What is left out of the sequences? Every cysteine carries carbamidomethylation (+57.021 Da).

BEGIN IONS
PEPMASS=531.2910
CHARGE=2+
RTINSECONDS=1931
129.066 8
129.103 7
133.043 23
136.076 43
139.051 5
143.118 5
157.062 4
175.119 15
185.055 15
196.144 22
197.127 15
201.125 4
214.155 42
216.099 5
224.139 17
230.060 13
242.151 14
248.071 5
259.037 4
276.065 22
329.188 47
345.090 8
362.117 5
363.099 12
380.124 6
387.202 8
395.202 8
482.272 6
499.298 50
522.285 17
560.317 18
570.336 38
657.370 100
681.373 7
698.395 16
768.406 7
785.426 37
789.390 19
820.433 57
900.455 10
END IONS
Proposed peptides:
1. QIYPGVQTR (99%)
Modifications: none; Monoisotopic mass: 1060.5665 Da; Error: +0.9 ppm; Explained intensity: 51%; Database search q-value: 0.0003
Explained peaks: Imm-Y = 136.076, y1 = 175.119, a2 = 214.155, b2-H2O = 224.139, b2 = 242.151, y6^2+ = 329.188, b3-H2O = 387.202, prec-H2O^2+ = 522.285, y5 = 560.317, y6 = 657.370, b7-H2O = 768.406, y7 = 820.433

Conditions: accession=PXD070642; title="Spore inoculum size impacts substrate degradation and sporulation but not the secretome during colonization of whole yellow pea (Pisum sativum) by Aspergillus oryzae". Species in the dataset: Lathyrus oleraceus and Aspergillus oryzae RIB40. The sample: material: aqueous extract of colonized pea; time: 7 days; medium: whole yellow pea (solid-state fermentation). Enzyme used for proteolysis: trypsin. These spectra were measured on Orbitrap Exploris 480.